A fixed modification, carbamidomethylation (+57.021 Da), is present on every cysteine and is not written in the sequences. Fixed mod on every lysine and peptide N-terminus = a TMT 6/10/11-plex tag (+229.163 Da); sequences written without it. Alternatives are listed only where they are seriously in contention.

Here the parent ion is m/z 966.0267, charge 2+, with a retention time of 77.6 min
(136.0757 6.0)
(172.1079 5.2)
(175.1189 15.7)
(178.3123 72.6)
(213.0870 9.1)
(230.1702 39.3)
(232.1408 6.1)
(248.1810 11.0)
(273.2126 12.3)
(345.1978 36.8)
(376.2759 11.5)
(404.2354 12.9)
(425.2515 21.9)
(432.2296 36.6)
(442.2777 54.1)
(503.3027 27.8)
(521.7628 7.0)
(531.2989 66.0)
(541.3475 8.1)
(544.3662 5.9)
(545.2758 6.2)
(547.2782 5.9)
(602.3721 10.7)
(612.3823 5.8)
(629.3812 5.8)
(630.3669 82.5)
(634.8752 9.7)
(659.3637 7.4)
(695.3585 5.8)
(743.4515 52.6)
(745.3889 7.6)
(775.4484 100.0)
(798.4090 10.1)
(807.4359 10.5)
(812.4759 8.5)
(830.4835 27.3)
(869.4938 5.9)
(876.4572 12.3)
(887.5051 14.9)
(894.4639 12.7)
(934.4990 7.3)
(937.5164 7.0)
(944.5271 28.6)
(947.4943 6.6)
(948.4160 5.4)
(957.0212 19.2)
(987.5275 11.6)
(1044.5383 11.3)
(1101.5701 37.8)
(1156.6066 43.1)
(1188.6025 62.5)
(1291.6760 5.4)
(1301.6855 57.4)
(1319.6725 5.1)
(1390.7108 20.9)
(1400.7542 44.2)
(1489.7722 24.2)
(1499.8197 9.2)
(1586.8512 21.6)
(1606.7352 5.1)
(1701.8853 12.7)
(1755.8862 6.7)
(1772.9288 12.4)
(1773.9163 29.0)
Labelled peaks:
175.12 → y1
232.14 → y2
442.28 → y4
541.35 → y5
612.38 → y6
775.45 → y7
987.53 → y9
1101.57 → y11
1188.60 → y12
1301.69 → y13
1400.75 → y14
1499.82 → y15
345.20 → b1
432.23 → b2
531.30 → b3
630.37 → b4
743.45 → b5
830.48 → b6
887.51 → b7
944.53 → b8
1156.61 → b10
1319.67 → b11
1390.71 → b12
1489.77 → b13
425.25 → y4-NH3
812.48 → b6-H2O
869.49 → b7-H2O
404.24 → a2
503.30 → a3
602.37 → a4
1291.68 → a11
957.02 → precursor-H2O++
213.09 → internal PD
136.08 → imm. Y
230.17 → intact tag
Suggested sequence: DSVVLSGGPDYAVPLGR, 0.99
PTMs: only the fixed ones
Calculated mass: 1930.0363 Da
Backbone bonds with an ion: 14 of 16
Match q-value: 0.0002
Residues whose order the peaks leave open: P9-D10, P14-L15

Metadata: This sample is of Arabidopsis thaliana origin. Experimental condition: strain: Col-4; material: seedlings; genotype: wild type; medium: half-strength Murashige and Skoog, 1% sucrose, agar; fraction: 5. Protein digestion was performed with trypsin. Instrument used: Orbitrap Fusion Lumos. Fragmentation used: HCD.